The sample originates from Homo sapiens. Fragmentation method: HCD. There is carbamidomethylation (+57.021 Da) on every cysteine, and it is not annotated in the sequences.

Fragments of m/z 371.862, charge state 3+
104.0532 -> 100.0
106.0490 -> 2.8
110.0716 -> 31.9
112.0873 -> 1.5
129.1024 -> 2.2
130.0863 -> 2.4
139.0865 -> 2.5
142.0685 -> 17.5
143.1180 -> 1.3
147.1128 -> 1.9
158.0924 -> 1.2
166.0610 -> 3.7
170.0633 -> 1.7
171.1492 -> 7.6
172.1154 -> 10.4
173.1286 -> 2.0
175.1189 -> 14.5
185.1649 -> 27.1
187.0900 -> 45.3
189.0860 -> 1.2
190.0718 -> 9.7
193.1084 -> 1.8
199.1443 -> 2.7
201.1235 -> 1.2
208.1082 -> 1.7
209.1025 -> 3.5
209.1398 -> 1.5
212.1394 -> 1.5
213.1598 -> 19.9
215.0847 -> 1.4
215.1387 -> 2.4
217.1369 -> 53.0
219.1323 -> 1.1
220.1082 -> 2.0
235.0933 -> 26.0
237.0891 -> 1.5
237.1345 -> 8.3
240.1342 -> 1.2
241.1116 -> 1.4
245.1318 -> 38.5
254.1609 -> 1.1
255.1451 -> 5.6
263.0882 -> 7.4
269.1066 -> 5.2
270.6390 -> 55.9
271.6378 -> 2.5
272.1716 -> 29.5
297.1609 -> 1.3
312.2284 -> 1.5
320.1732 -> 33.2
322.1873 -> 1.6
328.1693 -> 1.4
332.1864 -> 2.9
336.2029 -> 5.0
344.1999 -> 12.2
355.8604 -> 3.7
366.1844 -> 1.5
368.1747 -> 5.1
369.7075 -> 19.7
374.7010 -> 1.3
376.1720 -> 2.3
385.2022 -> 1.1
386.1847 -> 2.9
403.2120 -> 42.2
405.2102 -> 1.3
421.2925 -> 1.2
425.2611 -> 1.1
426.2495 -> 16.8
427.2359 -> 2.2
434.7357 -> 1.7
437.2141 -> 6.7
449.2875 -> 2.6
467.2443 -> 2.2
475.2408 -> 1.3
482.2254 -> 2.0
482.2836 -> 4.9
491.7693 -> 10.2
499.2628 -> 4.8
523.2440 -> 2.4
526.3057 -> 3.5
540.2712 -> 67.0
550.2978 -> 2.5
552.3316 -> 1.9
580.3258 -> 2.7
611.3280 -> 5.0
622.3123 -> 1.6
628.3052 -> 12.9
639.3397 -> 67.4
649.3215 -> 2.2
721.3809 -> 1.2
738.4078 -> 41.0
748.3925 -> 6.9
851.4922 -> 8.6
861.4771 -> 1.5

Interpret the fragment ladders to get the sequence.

Precursor m/z 371.862 at 3+ works out to 1112.564 Da neutral mass.

y series, reading in from the C-terminus, initial value water plus a proton (19.018):
y1 175.1189: +156.1011 = R
y2 272.1716: +97.0527 = P
y3 403.2120: +131.0404 = M
y4 540.2712: +137.0592 = H
y5 639.3397: +99.0685 = V
y6 738.4078: +99.0681 = V
y7 851.4922: +113.0844 = L/I
Mass difference, last y ion to MH+: 262.08 = perhaps D + F, or D + M(+15.99), or M + M (order unknown)

Beginning at a proton (1.007), read the b ions from the N-terminus:
b2 263.0882: +262.0809 = perhaps D + F, or D + M(+15.99), or M + M (order unknown)
b3 376.1720: +113.0838 = L/I
b4 475.2408: +99.0688 = V

The steps fix [262.0809 Da]LVVHMPR, where a mass stands for residues that they leave open. Mass does not tell L from I, so L stands for either.

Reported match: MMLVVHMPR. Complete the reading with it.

Gap 262.0809 -> MM (262.081)
Peptide mass: 1112.566 Da (calculated).

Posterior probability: 0.99
Peak identities: 175.1189 y(1) +R, 272.1716 y(2) +P, 403.2120 y(3) +M, 540.2712 y(4) +H, 270.6390 y(4)++, 639.3397 y(5) +V, 320.1732 y(5)++, 738.4078 y(6) +V, 369.7075 y(6)++, 851.4922 y(7) +L, 426.2495 y(7)++, 491.7693 y(8)++ +M, 263.0882 b(2) +MM, 376.1720 b(3) +L, 475.2408 b(4) +V, 158.0924 y(1)-NH3, 254.1609 y(2)-H2O, 255.1451 y(2)-NH3, 385.2022 y(3)-H2O, 386.1847 y(3)-NH3, 523.2440 y(4)-NH3, 622.3123 y(5)-NH3, 721.3809 y(6)-NH3, 235.0933 a(2), 366.1844 precursor-NH3+++, 171.1492 int(VV-CO), 185.1649 int(LV-CO), 199.1443 int(VV), 209.1398 int(VH-CO), 213.1598 int(LV), 217.1369 int(ML-CO), 237.1345 int(VH), 241.1116 int(HM-CO), 245.1318 int(ML), 269.1066 int(HM), 312.2284 int(LVV), 336.2029 int(VVH), 344.1999 int(MLV), 368.1747 int(VHM), 449.2875 int(LVVH), 467.2443 int(VVHM), 104.0532 immonium M, 110.0716 immonium H, 112.0873 immonium R-NH3